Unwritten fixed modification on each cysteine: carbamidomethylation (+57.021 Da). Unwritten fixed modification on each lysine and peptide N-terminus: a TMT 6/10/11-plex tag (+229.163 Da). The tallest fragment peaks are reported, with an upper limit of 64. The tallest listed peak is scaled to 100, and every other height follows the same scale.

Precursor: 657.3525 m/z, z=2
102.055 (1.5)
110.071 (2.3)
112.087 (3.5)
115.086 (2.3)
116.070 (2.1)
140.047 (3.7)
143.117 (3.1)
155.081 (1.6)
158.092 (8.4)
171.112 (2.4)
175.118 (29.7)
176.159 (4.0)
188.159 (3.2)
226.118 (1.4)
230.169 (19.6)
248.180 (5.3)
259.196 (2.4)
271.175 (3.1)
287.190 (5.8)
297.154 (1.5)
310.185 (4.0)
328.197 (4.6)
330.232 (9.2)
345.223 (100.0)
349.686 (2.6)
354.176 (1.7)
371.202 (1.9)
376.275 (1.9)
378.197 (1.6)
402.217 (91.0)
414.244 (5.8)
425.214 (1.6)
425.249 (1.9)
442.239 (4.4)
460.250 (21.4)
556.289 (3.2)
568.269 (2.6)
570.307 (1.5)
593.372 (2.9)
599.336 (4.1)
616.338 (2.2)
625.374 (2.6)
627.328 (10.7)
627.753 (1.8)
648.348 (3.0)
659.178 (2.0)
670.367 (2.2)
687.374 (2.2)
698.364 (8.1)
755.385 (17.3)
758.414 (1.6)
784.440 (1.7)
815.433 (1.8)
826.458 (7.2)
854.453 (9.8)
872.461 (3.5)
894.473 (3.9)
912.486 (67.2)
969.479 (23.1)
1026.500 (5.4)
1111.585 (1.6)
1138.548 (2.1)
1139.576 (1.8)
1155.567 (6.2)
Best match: GDPGAAGVN[+0.9840]GLR - 0.99
PTMs: deamidation on N9; Elemental formula: C52[13C]4H93N16[15N]O19; Monoisotopic mass: 1312.6938 Da; Matched intensity: 85%; Backbone bonds with an ion: 11 of 11; Precursor neutral mass: 1312.690 Da; Residues whose order the peaks leave open: none
Labelled peaks:
175.12 y1
345.22 y3
460.25 y4
616.34 y6
687.37 y7
758.41 y8
815.43 y9
912.49 y10
287.19 b1
402.22 b2
556.29 b4
627.33 b5
698.36 b6
755.39 b7
854.45 b8
969.48 b9
1026.50 b10
1139.58 b11
158.09 y1-NH3
271.18 y2-NH3
328.20 y3-NH3
442.24 y4-H2O
259.20 a1
599.34 a5
670.37 a6
826.46 a8
1111.59 a11
648.35 parent-H2O(2+)
143.12 internal GL-CO
155.08 internal PG
171.11 internal GL
226.12 internal PGA
297.15 internal PGAA
354.18 internal PGAAG
112.09 imm R-NH3
230.17 whole tag

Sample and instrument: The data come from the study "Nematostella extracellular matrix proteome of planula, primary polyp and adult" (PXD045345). The sample was prepared from Nematostella vectensis. The sample: material: decellularized mesoglea (extracellular matrix). The enzyme used for digestion was trypsin. Data acquired on Q Exactive.